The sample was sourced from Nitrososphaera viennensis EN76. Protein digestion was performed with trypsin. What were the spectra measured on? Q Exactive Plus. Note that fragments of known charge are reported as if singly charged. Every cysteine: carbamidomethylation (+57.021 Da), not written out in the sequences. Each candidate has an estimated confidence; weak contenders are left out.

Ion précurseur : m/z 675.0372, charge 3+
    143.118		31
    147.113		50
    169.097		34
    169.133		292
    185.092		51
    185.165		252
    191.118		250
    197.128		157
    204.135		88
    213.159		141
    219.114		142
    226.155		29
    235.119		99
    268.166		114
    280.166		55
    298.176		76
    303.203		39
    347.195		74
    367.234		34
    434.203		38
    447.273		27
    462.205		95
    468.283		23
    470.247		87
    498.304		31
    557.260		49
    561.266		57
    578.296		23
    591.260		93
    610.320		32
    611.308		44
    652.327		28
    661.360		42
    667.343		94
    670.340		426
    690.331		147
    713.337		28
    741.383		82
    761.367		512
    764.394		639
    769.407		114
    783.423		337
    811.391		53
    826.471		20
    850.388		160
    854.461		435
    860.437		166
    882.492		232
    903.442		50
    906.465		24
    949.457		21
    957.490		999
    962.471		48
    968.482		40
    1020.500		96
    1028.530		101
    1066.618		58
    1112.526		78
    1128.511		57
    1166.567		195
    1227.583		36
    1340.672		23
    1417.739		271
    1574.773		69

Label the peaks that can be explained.
m/z 957.490: y9
m/z 761.367: y7
m/z 670.340: int. PKDSEL
m/z 185.165: a2
m/z 882.492: b8
m/z 860.437: y8
m/z 690.331: y6
m/z 213.159: b2
m/z 769.407: b7
m/z 268.166: b5-H2O++
m/z 1028.530: y10
m/z 591.260: y5
m/z 470.247: y9-H2O++
m/z 347.195: y3
m/z 1066.618: b10
m/z 147.113: y1
m/z 557.260: int. PKDSE
m/z 367.234: int. PVAV

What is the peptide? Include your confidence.
* LVPKDSELLAPVAVEDAEK: secure, 99%